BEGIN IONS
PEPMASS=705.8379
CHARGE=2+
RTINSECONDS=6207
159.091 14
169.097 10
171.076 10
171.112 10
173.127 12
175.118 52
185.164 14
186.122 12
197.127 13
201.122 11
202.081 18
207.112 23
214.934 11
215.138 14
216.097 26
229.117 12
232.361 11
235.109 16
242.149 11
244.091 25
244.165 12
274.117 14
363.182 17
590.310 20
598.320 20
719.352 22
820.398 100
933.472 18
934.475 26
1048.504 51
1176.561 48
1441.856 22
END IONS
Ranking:
- FSGADLTEIC[Propionamide]QR	low, 45%
- FSGADITEIC[Propionamide]QR	very low, 25%
Precursor neutral mass: 1409.661 Da
Explained peaks under the best match:
175.12	y1
590.31	y4
719.35	y5
820.40	y6
933.47	y7
1048.50	y8
1176.56	y10
235.11	b2
274.12	b3-18
207.11	a2
197.13	internal LT-18
201.12	internal DL-28
215.14	internal LT
216.10	internal SGA
229.12	internal DL
244.09	internal GAD

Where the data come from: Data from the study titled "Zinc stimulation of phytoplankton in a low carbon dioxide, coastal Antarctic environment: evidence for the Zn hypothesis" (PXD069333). Sample conditions: organism: marine phytoplankton community (marine metagenome); material: seawater particulate biomass on GFF filter; setting: coastal Antarctic surface ocean, shipboard incubation. The peptides result from digestion with trypsin. MS/MS acquired on Orbitrap Fusion.